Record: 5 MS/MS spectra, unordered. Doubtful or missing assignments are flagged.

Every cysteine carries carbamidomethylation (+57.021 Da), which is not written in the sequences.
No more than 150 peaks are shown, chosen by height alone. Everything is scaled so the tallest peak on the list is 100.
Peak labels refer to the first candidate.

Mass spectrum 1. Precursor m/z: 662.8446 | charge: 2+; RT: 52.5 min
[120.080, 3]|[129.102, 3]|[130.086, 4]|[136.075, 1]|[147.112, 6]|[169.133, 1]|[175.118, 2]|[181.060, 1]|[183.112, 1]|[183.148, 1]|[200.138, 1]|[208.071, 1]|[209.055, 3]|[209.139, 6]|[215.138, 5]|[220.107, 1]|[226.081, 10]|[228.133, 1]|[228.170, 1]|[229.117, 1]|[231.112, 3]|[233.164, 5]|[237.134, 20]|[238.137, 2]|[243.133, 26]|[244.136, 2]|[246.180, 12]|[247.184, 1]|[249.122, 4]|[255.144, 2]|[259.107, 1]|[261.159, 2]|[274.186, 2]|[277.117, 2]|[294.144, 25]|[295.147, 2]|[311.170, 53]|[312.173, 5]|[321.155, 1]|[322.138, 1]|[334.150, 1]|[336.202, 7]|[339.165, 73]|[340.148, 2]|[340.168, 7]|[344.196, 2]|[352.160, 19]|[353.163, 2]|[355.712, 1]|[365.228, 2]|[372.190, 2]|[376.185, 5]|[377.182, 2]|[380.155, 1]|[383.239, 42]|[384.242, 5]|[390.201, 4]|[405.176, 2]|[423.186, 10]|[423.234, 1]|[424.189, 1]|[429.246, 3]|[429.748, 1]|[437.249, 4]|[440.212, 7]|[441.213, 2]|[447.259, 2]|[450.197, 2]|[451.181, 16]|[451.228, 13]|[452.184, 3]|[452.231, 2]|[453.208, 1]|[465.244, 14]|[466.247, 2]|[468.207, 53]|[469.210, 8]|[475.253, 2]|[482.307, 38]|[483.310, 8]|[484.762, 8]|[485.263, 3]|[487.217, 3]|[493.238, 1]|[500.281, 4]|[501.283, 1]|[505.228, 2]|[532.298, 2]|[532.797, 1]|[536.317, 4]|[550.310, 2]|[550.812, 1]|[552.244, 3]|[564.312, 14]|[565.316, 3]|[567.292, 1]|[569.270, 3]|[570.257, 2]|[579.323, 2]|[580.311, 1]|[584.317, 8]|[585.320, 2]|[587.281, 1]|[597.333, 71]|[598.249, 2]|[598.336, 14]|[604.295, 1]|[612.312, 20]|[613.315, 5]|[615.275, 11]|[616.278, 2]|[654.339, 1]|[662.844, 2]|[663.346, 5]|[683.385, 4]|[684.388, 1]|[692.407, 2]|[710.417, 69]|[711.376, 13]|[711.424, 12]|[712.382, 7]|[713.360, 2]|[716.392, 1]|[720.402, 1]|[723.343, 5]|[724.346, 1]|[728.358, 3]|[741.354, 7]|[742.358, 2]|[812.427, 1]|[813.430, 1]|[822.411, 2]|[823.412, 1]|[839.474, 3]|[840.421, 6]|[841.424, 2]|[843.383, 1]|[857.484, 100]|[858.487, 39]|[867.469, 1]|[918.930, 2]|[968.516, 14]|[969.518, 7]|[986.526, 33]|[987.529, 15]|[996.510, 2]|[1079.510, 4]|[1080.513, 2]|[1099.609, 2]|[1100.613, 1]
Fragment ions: 147.11 = y1; 246.18 = y2; 383.24 = y3; 482.31 = y4; 597.33 = y5; 710.42 = y6; 355.71 = y6²⁺; 857.48 = y7; 429.25 = y7²⁺; 986.53 = y8; 1099.61 = y9; 550.31 = y9²⁺; 226.08 = b2; 339.17 = b3; 468.21 = b4; 615.28 = b5; 728.36 = b6; 843.38 = b7; 1079.51 = b9; 129.10 = y1-H2O; 130.09 = y1-NH3; 228.17 = y2-H2O; 365.23 = y3-H2O; 579.32 = y5-H2O; 580.31 = y5-NH3; 692.41 = y6-H2O; 839.47 = y7-H2O; 968.52 = y8-H2O; 484.76 = y8-H2O²⁺; 208.07 = b2-H2O; 209.06 = b2-NH3; 321.16 = b3-H2O; 322.14 = b3-NH3; 450.20 = b4-H2O; 451.18 = b4-NH3; 598.25 = b5-NH3; 311.17 = a3; 440.21 = a4; 587.28 = a5; 662.84 = prec²⁺; 200.14 = int(NL-CO); 209.14 = int(VH-CO); 215.14 = int(LE-CO); 228.13 = int(NL); 229.12 = int(ID); 233.16 = int(FI-CO); 237.13 = int(VH); 243.13 = int(LE); 249.12 = int(EF-CO); 259.11 = int(EF-H2O); 261.16 = int(FI); 277.12 = int(EF); 336.20 = int(VHV); 352.16 = int(DVH); 372.19 = int(LEF-H2O); 376.19 = int(FID); 390.20 = int(LEF); 451.23 = int(DVHV); 465.24 = int(IDVH); 475.25 = int(FIDV); 505.23 = int(EFID); 120.08 = immonium F; 238.14 = int(VH) isotope; 244.14 = int(LE) isotope; 247.18 = y2 isotope; 312.17 = a3 isotope; 340.17 = b3 isotope; 353.16 = int(DVH) isotope; 384.24 = y3 isotope; 429.75 = y7²⁺ isotope; 441.21 = a4 isotope; 452.18 = b4-NH3 isotope; 452.23 = int(DVHV) isotope; 466.25 = int(IDVH) isotope; 469.21 = b4 isotope; 483.31 = y4 isotope; 485.26 = y8-H2O²⁺ isotope; 550.81 = y9²⁺ isotope; 598.34 = y5 isotope; 616.28 = b5 isotope; 711.42 = y6 isotope; 858.49 = y7 isotope; 969.52 = y8-H2O isotope; 987.53 = y8 isotope; 1080.51 = b9 isotope; 1100.61 = y9 isotope
Suggested sequence: [-18.0106]-ENLEFIDVHVK
Posterior probability: 75%

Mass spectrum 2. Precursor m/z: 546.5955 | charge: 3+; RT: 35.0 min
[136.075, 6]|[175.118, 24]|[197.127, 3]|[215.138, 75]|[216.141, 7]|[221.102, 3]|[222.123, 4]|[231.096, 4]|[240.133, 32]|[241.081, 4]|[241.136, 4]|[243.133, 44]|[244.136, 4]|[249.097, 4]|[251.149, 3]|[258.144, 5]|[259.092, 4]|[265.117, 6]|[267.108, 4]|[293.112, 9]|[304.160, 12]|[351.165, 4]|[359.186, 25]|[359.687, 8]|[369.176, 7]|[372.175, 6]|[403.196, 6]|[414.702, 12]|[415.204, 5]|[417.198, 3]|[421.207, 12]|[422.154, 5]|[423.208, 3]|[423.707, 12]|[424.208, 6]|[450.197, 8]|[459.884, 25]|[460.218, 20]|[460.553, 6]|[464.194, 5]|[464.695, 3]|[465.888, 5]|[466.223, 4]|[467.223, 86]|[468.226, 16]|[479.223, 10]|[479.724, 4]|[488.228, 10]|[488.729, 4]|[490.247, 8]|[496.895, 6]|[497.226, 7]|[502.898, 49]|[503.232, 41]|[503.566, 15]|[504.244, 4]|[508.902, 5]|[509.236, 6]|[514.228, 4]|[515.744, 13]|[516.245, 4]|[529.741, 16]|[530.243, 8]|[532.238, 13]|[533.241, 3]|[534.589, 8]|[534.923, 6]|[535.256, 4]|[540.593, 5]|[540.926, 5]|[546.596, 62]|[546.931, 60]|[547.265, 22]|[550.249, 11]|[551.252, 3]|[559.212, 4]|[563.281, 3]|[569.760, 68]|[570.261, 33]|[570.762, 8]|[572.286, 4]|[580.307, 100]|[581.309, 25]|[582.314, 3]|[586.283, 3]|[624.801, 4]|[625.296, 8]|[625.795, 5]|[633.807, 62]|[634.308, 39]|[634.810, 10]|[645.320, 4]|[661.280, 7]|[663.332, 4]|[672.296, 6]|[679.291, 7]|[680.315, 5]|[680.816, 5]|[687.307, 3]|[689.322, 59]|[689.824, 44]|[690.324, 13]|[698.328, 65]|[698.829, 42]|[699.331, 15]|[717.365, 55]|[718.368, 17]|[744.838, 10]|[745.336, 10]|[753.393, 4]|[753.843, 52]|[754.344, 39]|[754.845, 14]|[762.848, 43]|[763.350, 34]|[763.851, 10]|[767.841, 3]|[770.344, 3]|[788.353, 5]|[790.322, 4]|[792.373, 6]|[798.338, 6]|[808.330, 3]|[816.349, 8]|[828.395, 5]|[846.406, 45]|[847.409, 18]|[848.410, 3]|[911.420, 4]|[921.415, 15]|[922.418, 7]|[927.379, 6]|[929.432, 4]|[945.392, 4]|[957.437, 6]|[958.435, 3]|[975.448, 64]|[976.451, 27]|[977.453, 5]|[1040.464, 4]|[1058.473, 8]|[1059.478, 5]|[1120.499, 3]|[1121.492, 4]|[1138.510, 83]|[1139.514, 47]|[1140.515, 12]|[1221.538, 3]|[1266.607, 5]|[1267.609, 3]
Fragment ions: 175.12 = y1; 304.16 = y2; 467.22 = y3; 580.31 = y4; 717.37 = y5; 359.19 = y5²⁺; 846.41 = y6; 423.71 = y6²⁺; 975.45 = y7; 488.23 = y7²⁺; 1138.51 = y8; 569.76 = y8²⁺; 1266.61 = y9; 633.81 = y9²⁺; 698.33 = y10²⁺; 465.89 = y10³⁺; 762.85 = y11²⁺; 508.90 = y11³⁺; 243.13 = b2; 372.18 = b3; 663.33 = b5; 792.37 = b6; 921.42 = b7; 1058.47 = b8; 529.74 = b8²⁺; 586.28 = b9²⁺; 450.20 = y3-NH3; 563.28 = y4-NH3; 828.40 = y6-H2O; 414.70 = y6-H2O²⁺; 957.44 = y7-H2O; 479.22 = y7-H2O²⁺; 1120.50 = y8-H2O; 1121.49 = y8-NH3; 624.80 = y9-H2O²⁺; 625.30 = y9-NH3²⁺; 689.32 = y10-H2O²⁺; 753.84 = y11-H2O²⁺; 645.32 = b5-H2O; 1040.46 = b8-H2O; 215.14 = a2; 540.59 = prec-H2O³⁺; 546.60 = prec³⁺; 231.10 = int(EE-CO); 240.13 = int(EK-H2O); 241.08 = int(EE-H2O); 249.10 = int(EH-H2O); 251.15 = int(HL); 258.14 = int(EK); 259.09 = int(EE); 265.12 = int(YE-CO); 267.11 = int(EH); 293.11 = int(YE); 403.20 = int(EKY-H2O); 421.21 = int(EKY); 422.15 = int(YEE); 509.24 = int(EEHL); 550.25 = int(EEKY); 559.21 = int(YEEH); 136.08 = immonium Y; 216.14 = a2 isotope; 241.14 = int(EK-H2O) isotope; 244.14 = b2 isotope; 359.69 = y5²⁺ isotope; 415.20 = y6-H2O²⁺ isotope; 424.21 = y6²⁺ isotope; 466.22 = y10³⁺ isotope; 468.23 = y3 isotope; 479.72 = y7-H2O²⁺ isotope; 488.73 = y7²⁺ isotope; 530.24 = b8²⁺ isotope; 540.93 = prec-H2O³⁺ isotope; 546.93 = prec³⁺ isotope; 547.27 = prec³⁺ 2nd isotope; 551.25 = int(EEKY) isotope; 570.26 = y8²⁺ isotope; 570.76 = y8²⁺ 2nd isotope; 581.31 = y4 isotope; 582.31 = y4 2nd isotope; 625.80 = y9-NH3²⁺ isotope; 634.31 = y9²⁺ isotope; 634.81 = y9²⁺ 2nd isotope; 689.82 = y10-H2O²⁺ isotope; 690.32 = y10-H2O²⁺ 2nd isotope; 698.83 = y10²⁺ isotope; 699.33 = y10²⁺ 2nd isotope; 718.37 = y5 isotope; 754.34 = y11-H2O²⁺ isotope; 754.85 = y11-H2O²⁺ 2nd isotope; 763.35 = y11²⁺ isotope; 763.85 = y11²⁺ 2nd isotope; 847.41 = y6 isotope; 848.41 = y6 2nd isotope; 922.42 = b7 isotope; 958.44 = y7-H2O isotope; 976.45 = y7 isotope; 977.45 = y7 2nd isotope; 1059.48 = b8 isotope; 1139.51 = y8 isotope; 1140.52 = y8 2nd isotope; 1267.61 = y9 isotope
Suggested sequence: LEEKYEEHLYER
Posterior probability: 99%
Protein's organism: Schistosoma japonicum

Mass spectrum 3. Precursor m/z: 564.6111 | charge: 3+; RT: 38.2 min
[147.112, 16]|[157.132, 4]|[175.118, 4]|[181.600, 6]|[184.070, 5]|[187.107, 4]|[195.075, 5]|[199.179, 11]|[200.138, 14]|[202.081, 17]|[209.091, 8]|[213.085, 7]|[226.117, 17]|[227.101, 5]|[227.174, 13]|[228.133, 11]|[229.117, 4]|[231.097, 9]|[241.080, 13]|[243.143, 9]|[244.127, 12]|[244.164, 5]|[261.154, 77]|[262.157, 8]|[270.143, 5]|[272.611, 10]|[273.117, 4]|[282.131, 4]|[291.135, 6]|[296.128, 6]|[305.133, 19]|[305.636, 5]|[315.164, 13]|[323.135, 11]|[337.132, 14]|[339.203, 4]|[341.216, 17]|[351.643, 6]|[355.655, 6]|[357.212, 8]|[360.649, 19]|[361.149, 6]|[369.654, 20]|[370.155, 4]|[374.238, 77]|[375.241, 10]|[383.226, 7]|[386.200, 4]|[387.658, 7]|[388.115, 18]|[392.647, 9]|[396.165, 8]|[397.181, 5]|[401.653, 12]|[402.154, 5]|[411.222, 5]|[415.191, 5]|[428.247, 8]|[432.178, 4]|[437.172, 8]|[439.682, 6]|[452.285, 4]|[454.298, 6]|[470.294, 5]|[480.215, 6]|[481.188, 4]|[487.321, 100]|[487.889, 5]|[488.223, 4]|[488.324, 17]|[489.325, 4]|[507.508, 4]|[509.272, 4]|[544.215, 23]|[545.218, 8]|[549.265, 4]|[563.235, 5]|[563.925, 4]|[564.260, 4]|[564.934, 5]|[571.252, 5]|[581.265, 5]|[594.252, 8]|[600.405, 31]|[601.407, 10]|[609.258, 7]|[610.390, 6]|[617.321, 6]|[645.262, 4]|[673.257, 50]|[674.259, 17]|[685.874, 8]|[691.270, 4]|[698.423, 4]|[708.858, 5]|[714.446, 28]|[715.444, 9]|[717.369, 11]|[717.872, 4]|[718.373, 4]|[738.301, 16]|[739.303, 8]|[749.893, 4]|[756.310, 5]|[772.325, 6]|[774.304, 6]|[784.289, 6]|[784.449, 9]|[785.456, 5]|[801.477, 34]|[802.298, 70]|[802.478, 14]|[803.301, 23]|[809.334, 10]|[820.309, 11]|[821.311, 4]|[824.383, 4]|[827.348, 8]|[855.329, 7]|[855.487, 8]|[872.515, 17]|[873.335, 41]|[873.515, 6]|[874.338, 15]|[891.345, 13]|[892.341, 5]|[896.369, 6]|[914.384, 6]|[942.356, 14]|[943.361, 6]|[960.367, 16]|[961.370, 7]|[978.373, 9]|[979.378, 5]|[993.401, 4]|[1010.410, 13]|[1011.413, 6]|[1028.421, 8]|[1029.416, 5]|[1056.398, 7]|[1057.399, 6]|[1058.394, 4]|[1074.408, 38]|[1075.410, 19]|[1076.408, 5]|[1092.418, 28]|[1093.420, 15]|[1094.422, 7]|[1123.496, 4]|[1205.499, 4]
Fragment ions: 147.11 = y1; 261.15 = y2; 374.24 = y3; 487.32 = y4; 244.16 = y4²⁺; 600.41 = y5; 714.45 = y6; 801.48 = y7; 872.52 = y8; 717.37 = y12²⁺; 691.27 = b5; 820.31 = b6; 891.35 = b7; 978.37 = b8; 1092.42 = b9; 1205.50 = b10; 243.14 = y2-H2O; 244.13 = y2-NH3; 357.21 = y3-NH3; 470.29 = y4-NH3; 784.45 = y7-NH3; 855.49 = y8-NH3; 428.25 = y8-NH3²⁺; 708.86 = y12-NH3²⁺; 241.08 = b2-H2O; 388.12 = b3-H2O; 544.22 = b4-H2O; 272.61 = b4-H2O²⁺; 673.26 = b5-H2O; 337.13 = b5-H2O²⁺; 756.31 = b6-CH4SO; 802.30 = b6-H2O; 401.65 = b6-H2O²⁺; 827.35 = b7-CH4SO; 873.34 = b7-H2O; 437.17 = b7-H2O²⁺; 914.38 = b8-CH4SO; 960.37 = b8-H2O; 1028.42 = b9-CH4SO; 1074.41 = b9-H2O; 594.25 = b10-H2O²⁺; 231.10 = a2; 184.07 = int(SN-H2O); 199.18 = int(IL-CO); 200.14 = int(NI-CO); 202.08 = int(SN); 227.17 = int(IL); 228.13 = int(NI); 273.12 = int(ASN); 315.16 = int(SNI); 341.22 = int(NIL); 386.20 = int(ASNI); 397.18 = int(REE-H2O); 415.19 = int(REE); 454.30 = int(NILL); 262.16 = y2 isotope; 375.24 = y3 isotope; 402.15 = b6-H2O²⁺ isotope; 488.32 = y4 isotope; 489.33 = y4 2nd isotope; 545.22 = b4-H2O isotope; 601.41 = y5 isotope; 674.26 = b5-H2O isotope; 715.44 = y6 isotope; 717.87 = y12²⁺ isotope; 718.37 = y12²⁺ 2nd isotope; 785.46 = y7-NH3 isotope; 802.48 = y7 isotope; 803.30 = b6-H2O isotope; 821.31 = b6 isotope; 873.52 = y8 isotope; 874.34 = b7-H2O isotope; 892.34 = b7 isotope; 961.37 = b8-H2O isotope; 979.38 = b8 isotope; 1029.42 = b9-CH4SO isotope; 1075.41 = b9-H2O isotope; 1076.41 = b9-H2O 2nd isotope; 1093.42 = b9 isotope; 1094.42 = b9 2nd isotope
Suggested sequence: EEM[+15.9949]REEASNILLNK
Posterior probability: 99%
Protein's organism: Mus musculus

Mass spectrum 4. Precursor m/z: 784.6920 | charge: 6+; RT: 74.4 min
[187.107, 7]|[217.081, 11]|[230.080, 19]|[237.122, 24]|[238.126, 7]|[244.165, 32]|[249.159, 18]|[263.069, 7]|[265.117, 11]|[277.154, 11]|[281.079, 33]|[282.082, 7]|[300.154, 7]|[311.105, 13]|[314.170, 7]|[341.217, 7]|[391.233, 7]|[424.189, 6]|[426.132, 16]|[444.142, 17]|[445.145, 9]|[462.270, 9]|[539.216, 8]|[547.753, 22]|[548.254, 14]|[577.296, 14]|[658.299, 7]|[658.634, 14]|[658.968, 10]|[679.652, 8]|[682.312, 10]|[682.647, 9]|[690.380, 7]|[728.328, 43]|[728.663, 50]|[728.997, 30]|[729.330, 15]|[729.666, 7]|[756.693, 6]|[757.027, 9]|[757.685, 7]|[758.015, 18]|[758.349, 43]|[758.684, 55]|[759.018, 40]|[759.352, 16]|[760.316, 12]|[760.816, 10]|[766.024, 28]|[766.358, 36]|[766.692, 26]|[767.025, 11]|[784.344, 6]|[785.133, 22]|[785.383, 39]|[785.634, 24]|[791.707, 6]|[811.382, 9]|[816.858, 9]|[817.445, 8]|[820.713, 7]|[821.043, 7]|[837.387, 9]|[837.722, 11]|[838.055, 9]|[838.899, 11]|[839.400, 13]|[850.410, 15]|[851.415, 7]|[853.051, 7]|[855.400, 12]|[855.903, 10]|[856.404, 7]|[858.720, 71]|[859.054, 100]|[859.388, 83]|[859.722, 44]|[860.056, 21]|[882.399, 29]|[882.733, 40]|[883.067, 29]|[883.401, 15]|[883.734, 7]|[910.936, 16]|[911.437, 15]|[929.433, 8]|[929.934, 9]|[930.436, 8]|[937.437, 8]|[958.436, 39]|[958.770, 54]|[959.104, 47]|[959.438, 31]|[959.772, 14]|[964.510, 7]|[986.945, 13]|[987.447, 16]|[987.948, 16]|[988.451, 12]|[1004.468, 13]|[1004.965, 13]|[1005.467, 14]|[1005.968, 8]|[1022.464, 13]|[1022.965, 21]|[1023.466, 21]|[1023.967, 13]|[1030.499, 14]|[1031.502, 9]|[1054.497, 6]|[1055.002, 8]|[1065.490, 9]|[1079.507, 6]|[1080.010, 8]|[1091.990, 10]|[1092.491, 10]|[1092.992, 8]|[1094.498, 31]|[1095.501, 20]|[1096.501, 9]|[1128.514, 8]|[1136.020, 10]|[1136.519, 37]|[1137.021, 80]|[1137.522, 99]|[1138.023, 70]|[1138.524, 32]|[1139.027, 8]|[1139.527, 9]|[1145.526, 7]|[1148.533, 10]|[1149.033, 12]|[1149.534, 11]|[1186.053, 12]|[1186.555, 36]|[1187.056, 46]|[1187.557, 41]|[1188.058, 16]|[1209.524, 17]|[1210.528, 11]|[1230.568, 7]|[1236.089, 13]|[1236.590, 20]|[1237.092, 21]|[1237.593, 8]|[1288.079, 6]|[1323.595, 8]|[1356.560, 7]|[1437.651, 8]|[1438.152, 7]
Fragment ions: 244.17 = y2; 391.23 = y3; 462.27 = y4; 577.30 = y5; 690.38 = y6; 850.41 = y7; 1356.56 = y11; 760.32 = y12²⁺; 816.86 = y13²⁺; 1065.49 = y18²⁺; 838.90 = b14²⁺; 1091.99 = b18²⁺; 728.33 = b18³⁺; 1148.53 = b19²⁺; 766.02 = b19³⁺; 858.72 = b21³⁺; 882.40 = b22³⁺; 958.44 = b24³⁺; 300.15 = int(DAL); 314.17 = int(DVV); 424.19 = int(M[+15.9949]LY); 539.22 = int(M[+15.9949]LYD); 728.66 = b18³⁺ isotope; 729.00 = b18³⁺ 2nd isotope; 729.33 = b18³⁺ 3rd isotope; 760.82 = y12²⁺ isotope; 766.36 = b19³⁺ isotope; 766.69 = b19³⁺ 2nd isotope; 767.03 = b19³⁺ 3rd isotope; 839.40 = b14²⁺ isotope; 851.42 = y7 isotope; 859.05 = b21³⁺ isotope; 859.39 = b21³⁺ 2nd isotope; 859.72 = b21³⁺ 3rd isotope; 882.73 = b22³⁺ isotope; 883.07 = b22³⁺ 2nd isotope; 883.40 = b22³⁺ 3rd isotope; 958.77 = b24³⁺ isotope; 959.10 = b24³⁺ 2nd isotope; 959.44 = b24³⁺ 3rd isotope; 1092.49 = b18²⁺ isotope; 1092.99 = b18²⁺ 2nd isotope; 1149.03 = b19²⁺ isotope; 1149.53 = b19²⁺ 2nd isotope
Suggested sequence: LCHKTYLNGDHVTHPDFM[+15.9949]LYDALDVVLYM[+31.9898]DPMCLDAFPK
Posterior probability: 15%
Other candidates: LCHKTYLNGDHVTHPDFMLYDALDVVLYM[+31.9898]DPM[+15.9949]CLDAFPK 15%
Same sequence; the site is what is uncertain.

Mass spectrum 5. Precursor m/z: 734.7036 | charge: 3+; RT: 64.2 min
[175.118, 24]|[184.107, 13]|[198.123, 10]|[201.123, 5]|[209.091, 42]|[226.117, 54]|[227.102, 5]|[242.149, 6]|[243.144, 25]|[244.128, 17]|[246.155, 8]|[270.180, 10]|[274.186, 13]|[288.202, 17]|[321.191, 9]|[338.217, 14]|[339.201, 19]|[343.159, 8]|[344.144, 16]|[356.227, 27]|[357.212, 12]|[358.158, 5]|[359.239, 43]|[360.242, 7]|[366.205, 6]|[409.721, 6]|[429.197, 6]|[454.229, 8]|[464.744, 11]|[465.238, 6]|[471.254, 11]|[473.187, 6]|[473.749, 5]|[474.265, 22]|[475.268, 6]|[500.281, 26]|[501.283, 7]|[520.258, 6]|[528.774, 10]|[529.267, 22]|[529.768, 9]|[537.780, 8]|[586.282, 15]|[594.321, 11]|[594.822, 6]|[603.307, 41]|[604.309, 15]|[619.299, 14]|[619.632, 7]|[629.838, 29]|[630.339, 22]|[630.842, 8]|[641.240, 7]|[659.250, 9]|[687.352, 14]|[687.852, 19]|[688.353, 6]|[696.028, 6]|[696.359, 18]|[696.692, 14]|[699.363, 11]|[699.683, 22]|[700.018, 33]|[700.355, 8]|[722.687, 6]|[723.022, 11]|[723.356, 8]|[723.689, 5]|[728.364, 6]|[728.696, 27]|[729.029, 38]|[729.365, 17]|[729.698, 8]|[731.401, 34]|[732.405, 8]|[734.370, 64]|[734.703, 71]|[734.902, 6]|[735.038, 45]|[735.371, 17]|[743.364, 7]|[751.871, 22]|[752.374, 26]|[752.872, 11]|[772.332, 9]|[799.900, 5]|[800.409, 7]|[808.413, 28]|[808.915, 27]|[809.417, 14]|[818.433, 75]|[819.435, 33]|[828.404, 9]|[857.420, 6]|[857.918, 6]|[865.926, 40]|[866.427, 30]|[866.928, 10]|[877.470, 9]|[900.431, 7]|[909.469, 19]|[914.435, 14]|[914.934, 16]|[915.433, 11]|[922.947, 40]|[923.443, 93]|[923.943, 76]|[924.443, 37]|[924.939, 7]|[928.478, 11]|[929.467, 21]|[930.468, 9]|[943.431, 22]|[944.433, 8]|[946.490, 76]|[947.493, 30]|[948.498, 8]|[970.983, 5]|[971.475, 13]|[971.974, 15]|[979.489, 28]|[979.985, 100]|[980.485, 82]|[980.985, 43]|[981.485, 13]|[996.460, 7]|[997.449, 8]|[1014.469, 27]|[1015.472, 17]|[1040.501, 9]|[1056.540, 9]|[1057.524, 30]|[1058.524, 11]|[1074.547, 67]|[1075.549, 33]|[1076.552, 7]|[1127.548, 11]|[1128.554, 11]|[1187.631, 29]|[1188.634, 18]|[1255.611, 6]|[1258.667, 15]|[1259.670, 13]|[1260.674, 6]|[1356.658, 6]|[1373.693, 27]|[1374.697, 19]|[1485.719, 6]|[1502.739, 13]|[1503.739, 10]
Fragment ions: -
Suggested sequence: unidentified

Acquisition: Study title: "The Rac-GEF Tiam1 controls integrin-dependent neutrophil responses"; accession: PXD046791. organism=Mus musculus. The study asks how the Rac-GEF Tiam1 controls neutrophil adhesion, migration and effector responses. Proteins binding nucleotide-free GST-Rac1-G15A were pulled down from fMLP-stimulated wild type and Tiam1 knockout mouse neutrophils and identified by mass spectrometry. Sample conditions: material: neutrophils; treatment: fMLP; bait GST-Rac1-G15A; extract: GST-Rac1-G15A pull-down, high-pH reversed-phase fractions. Digested with trypsin. Note that the data were acquired on Orbitrap Fusion Lumos with HCD fragmentation.